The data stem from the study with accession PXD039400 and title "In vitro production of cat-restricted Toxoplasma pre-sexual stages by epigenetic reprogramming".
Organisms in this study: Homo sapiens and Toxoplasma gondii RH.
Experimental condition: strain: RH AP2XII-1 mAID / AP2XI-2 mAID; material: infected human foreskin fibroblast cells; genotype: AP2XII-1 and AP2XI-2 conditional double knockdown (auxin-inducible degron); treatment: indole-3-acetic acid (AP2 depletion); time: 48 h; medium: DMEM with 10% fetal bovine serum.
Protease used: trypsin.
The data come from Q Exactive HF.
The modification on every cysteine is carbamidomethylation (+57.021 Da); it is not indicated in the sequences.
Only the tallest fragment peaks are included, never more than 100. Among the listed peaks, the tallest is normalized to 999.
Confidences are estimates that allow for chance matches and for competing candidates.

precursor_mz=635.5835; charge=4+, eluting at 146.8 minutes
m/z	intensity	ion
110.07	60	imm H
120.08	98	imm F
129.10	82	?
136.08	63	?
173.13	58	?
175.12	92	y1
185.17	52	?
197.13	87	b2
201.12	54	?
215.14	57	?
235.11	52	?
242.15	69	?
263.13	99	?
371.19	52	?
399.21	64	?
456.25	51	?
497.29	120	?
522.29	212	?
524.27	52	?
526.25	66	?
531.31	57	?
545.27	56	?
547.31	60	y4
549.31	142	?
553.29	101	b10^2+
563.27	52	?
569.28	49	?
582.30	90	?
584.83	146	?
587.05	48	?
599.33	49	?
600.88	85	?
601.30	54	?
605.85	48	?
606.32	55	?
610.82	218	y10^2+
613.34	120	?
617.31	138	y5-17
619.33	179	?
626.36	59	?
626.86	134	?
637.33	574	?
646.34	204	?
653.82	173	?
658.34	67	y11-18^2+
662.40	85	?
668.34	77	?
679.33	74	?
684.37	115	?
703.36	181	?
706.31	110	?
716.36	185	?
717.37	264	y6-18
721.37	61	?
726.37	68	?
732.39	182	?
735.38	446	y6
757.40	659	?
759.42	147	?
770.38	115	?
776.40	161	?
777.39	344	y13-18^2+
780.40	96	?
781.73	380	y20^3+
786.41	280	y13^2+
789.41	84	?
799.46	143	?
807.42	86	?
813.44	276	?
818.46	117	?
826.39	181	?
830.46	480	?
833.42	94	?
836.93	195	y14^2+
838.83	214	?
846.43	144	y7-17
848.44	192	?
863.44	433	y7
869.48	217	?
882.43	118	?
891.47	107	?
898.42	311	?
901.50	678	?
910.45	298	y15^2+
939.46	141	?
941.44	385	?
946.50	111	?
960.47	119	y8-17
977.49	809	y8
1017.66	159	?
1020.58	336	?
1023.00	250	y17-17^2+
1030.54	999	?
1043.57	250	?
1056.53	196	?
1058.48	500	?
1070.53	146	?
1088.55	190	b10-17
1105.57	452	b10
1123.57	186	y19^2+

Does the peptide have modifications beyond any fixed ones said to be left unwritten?
Negative.

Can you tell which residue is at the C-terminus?
Arginine, i.e. R.

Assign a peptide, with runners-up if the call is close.
1. VPPAINQFTHTLDKNQTSQLMR (0.99)

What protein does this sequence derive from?
60S ribosomal protein L7a (BN1205_073140, B9PKF7, Toxoplasma gondii), residues 84 to 105.

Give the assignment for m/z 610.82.
That's y10^2+ at m/z 610.82, in other words the last 10 residues (DKNQTSQLMR), charge 2+.